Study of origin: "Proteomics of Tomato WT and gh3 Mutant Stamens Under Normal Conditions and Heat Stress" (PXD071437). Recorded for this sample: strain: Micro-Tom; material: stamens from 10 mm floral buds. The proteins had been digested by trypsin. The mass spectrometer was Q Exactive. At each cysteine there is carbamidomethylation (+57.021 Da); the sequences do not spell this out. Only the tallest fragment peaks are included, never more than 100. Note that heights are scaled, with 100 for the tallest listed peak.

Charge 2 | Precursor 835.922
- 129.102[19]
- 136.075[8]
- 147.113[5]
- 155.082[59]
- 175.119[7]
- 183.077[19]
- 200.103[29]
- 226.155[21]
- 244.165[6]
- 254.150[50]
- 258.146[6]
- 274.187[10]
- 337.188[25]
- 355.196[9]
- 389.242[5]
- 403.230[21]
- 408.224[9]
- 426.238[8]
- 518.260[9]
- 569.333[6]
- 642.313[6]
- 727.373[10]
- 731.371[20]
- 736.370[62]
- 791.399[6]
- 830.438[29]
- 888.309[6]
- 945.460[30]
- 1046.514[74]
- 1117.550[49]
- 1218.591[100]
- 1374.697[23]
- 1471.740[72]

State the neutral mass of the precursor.
The value is 1669.829 Da, the product of (m/z − 1.00728) and 2.

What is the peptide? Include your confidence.
AQPGVTATDVNVDEVR
Conf.: confident

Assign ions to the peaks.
{"175.119": "y1", "274.187": "y2", "403.230": "y3", "518.260": "y4", "731.371": "y6", "830.438": "y7", "945.460": "y8", "1046.514": "y9", "1117.550": "y10", "1218.591": "y11", "1374.697": "y13", "1471.740": "y14", "736.370": "y14^2+", "200.103": "b2", "727.373": "y14-H2O^2+", "791.399": "y15-H2O^2+", "183.077": "b2-NH3", "155.082": "internal PG", "254.150": "internal PGV", "258.146": "internal GVT", "355.196": "internal PGVT", "426.238": "internal PGVTA"}

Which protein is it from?
Rieske domain-containing protein (LOC101267576, A0A3Q7JM05), residues 201 to 216.

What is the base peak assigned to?
m/z 1218.591, ion y11, the last 11 residues (TATDVNVDEVR), charge 1+.

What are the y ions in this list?
y1, y2, y3, y4, y6, y7, y8, y9, y10, y11, y13 and y14.